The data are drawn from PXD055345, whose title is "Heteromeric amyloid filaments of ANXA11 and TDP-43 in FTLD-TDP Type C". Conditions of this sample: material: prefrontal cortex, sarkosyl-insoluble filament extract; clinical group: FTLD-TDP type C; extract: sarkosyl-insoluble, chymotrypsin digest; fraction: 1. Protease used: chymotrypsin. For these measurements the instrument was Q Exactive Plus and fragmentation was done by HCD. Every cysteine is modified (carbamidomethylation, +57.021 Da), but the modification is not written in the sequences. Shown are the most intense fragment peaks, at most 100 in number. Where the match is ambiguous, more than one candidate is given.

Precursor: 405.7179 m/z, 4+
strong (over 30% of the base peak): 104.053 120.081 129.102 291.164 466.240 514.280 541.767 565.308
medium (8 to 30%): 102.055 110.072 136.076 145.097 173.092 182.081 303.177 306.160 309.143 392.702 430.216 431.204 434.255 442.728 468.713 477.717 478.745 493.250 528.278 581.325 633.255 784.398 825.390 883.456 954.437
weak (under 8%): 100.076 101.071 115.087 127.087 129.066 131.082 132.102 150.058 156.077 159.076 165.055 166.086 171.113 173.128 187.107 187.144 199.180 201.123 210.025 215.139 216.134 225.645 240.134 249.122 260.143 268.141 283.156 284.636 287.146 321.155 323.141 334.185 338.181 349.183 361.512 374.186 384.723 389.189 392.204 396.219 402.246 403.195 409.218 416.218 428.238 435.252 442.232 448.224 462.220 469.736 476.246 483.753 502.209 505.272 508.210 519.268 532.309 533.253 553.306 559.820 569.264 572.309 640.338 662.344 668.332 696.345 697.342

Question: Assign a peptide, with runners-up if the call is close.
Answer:
1. ATSKDAREPVVGARY (confidence 99%)

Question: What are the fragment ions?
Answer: E immonium = 102.055 | Y immonium = 136.076 | a2 = 145.097 | b2 = 173.092 | y1 = 182.081 | y5^2 = 283.156 | b8^3 = 287.146 | y2-NH3 = 321.155 | y2 = 338.181 | y3 = 409.218 | b8^2 = 430.216 | y4 = 466.240 | b9-H2O^2 = 469.736 | b9^2 = 478.745 | b10-H2O^2 = 519.268 | b10^2 = 528.278 | y5 = 565.308

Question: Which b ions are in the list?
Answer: b2, b8, b9 and b10.

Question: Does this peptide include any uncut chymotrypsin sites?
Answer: Missed sites: 0.

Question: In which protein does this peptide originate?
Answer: Chitinase domain-containing protein 1 (CHID1, Q9BWS9), residues 307 to 321.